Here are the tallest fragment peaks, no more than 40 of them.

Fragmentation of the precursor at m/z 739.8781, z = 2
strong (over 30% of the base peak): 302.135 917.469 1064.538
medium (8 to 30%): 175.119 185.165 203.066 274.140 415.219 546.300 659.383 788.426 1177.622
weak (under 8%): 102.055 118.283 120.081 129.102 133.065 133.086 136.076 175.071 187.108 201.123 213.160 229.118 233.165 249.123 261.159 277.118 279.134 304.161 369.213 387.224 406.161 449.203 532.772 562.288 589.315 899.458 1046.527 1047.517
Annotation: 102.055 = immonium E; 120.081 = immonium F; 175.071 = a2; 175.119 = y1; 185.165 = VI-CO internal; 203.066 = b2; 213.160 = VI internal; 233.165 = IF-CO internal; 249.123 = FE-CO internal; 261.159 = IF internal; 274.140 = a3; 277.118 = FE internal; 302.135 = b3; 304.161 = y2; 387.224 = a4; 406.161 = FEE internal; 415.219 = b4; 532.772 = y7(2+); 546.300 = y3; 562.288 = b5; 589.315 = y8(2+); 659.383 = y4; 788.426 = y5; 899.458 = y6-H2O; 917.469 = y6; 1046.527 = y7-H2O; 1047.517 = y7-NH3; 1064.538 = y7; 1177.622 = y8
Sequence: SDVIFEEIK(gg)ER (99%)
Modifications: a diglycine remnant of ubiquitin on K9; Molecular formula: C64H103N17O23; Monoisotopic mass: 1477.7413 Da; Explained intensity: 92%; Cleavages seen: 9 of 10; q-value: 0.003; Species: Caenorhabditis elegans

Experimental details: The biological source of the sample is Caenorhabditis elegans. Study of how proteasome loss changes ubiquitinated peptides in young adult Caenorhabditis elegans. Day-5 adult worms were fed control vector RNAi or rpn-6 RNAi, and diGly-modified peptides were enriched and quantified label-free. Recorded for this sample: material: whole worms; genotype: wild type; time: day 5 of adulthood; extract: diGly (K-ε-GG) peptide enrichment; treatment: rpn-6 RNAi. The proteins had been digested by trypsin. Acquired on Q Exactive HF with HCD.